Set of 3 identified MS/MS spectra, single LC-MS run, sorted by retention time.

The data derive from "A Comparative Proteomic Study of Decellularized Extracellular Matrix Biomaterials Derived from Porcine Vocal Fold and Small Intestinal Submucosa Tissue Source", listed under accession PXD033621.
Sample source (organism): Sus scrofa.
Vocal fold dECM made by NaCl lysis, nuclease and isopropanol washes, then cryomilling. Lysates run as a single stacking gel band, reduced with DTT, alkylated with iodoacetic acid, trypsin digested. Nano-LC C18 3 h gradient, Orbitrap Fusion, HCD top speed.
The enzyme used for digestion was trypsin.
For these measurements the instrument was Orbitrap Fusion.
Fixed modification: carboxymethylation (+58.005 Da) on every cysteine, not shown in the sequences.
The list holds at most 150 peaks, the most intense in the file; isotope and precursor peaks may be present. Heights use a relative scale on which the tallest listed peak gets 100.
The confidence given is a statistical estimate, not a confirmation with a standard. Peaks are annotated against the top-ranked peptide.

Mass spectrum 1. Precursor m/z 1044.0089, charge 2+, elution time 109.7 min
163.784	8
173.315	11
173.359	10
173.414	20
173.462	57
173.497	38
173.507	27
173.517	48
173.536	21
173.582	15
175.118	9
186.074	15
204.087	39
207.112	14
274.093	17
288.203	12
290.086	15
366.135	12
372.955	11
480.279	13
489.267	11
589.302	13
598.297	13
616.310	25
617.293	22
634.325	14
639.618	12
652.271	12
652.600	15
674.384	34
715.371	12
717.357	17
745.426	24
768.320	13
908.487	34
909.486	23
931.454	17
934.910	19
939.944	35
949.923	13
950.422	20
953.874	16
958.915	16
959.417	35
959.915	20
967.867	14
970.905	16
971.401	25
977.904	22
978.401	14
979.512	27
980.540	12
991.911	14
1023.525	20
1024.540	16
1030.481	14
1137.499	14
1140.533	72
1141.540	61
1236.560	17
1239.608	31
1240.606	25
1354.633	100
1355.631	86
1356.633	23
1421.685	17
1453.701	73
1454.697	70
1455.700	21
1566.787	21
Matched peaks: 674.384 -> y7 | 745.426 -> y8 +A | 908.487 -> y9 +Y | 1140.533 -> y11 +CA | 1239.608 -> y12 +V | 1354.633 -> y13 +D | 1453.701 -> y14 +V | 1566.787 -> y15 +L | 634.325 -> b6 | 616.310 -> b6-H2O | 617.293 -> b6-NH3 | 715.371 -> b7-H2O | 207.112 -> a2 | 909.486 -> y9 isotope | 1141.540 -> y11 isotope | 1240.606 -> y12 isotope | 1355.631 -> y13 isotope | 1356.633 -> y13 2nd isotope | 1454.697 -> y14 isotope | 1455.700 -> y14 2nd isotope
What it could be:
1. SFANTLVDVCAYAGSGNVLK, 90%

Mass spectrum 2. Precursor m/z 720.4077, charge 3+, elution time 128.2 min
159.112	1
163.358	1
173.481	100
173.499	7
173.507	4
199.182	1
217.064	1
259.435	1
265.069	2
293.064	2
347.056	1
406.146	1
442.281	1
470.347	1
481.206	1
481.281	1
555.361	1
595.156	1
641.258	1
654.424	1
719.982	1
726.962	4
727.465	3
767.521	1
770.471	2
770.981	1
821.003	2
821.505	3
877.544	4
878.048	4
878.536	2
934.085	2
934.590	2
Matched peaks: 442.281 -> y4 | 555.361 -> y5 +I | 654.424 -> y6 +V | 767.521 -> y7 +L | 726.962 -> y14 2+ | 770.471 -> y15 2+ +S | 821.003 -> y16 2+ +T | 877.544 -> y17 2+ +L | 934.085 -> y18 2+ +I | 293.064 -> b2 +CM | 406.146 -> b3 +I | 265.069 -> a2 | 727.465 -> y14 2+ isotope | 821.505 -> y16 2+ isotope | 878.048 -> y17 2+ isotope | 934.590 -> y18 2+ isotope
What it could be:
1. CMILTSPGPHALLLVIPLGR, 90%

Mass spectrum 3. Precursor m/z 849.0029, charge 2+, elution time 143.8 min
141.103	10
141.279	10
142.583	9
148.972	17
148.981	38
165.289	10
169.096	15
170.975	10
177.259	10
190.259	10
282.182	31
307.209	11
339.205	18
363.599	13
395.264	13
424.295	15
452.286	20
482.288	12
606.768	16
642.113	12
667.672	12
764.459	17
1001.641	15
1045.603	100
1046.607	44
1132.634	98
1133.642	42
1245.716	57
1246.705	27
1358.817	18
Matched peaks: 1045.603 -> y9 | 1132.634 -> y10 +S | 1245.716 -> y11 +L | 339.205 -> b4 | 452.286 -> b5 +L | 141.103 -> internal PA-CO | 169.096 -> internal PA | 282.182 -> internal IPA | 395.264 -> internal IPAL | 1046.607 -> y9 isotope | 1133.642 -> y10 isotope
What it could be:
1. GIPALLSPELLYALAR, 90%